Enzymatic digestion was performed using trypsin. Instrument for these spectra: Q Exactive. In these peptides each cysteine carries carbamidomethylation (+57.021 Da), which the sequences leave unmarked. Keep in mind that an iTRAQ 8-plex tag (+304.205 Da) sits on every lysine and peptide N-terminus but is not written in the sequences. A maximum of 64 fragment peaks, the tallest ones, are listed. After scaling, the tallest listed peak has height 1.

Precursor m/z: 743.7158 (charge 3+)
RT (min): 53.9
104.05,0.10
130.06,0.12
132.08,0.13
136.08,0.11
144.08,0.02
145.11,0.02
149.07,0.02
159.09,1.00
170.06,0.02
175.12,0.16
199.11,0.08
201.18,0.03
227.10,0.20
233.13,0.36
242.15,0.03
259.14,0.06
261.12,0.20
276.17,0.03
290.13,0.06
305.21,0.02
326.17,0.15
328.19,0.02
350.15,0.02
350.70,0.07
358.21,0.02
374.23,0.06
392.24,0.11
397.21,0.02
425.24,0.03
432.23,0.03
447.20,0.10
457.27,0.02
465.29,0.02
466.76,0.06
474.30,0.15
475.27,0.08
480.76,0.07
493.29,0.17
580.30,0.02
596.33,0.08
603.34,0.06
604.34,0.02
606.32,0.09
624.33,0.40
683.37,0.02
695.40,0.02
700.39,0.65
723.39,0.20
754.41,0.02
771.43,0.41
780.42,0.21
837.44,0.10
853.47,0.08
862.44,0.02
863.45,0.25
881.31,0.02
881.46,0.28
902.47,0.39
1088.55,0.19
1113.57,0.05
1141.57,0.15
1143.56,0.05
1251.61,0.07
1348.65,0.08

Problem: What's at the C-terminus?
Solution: Arginine, R.

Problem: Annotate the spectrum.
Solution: 104.05 (immonium M) | 136.08 (immonium Y) | 159.09 (immonium W) | 175.12 (y1) | 199.11 (int. TP) | 227.10 (int. PE) | 233.13 (int. PY-CO) | 259.14 (y2-NH3) | 261.12 (int. PY) | 276.17 (y2) | 326.17 (int. PEV) | 328.19 (int. EVV) | 350.15 (int. YW) | 350.70 (y6++) | 358.21 (y3-NH3) | 392.24 (b1) | 397.21 (int. APEV) | 425.24 (int. PEVV) | 447.20 (int. PYW) | 457.27 (y4-NH3) | 465.29 (a2) | 474.30 (y4) | 475.27 (b2-H2O) | 493.29 (b2) | 596.33 (a3) | 603.34 (y5) | 606.32 (b3-H2O) | 624.33 (b3) | 683.37 (y6-NH3) | 695.40 (a4) | 700.39 (y6) | 723.39 (b4) | 754.41 (y7-NH3) | 771.43 (y7) | 780.42 (b5) | 853.47 (a6) | 863.45 (b6-H2O) | 881.46 (b6) | 902.47 (y8) | 1088.55 (y9) | 1141.57 (b8) | 1251.61 (y10) | 1348.65 (y11)

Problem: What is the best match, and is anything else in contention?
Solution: STMVGTPYWMAPEVVTR
Match confidence: 99%

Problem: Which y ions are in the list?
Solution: y1, y2, y4, y5, y6, y7, y8, y9, y10 and y11.

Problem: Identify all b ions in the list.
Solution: b1, b2, b3, b4, b5, b6 and b8.

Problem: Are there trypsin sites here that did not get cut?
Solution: It has none.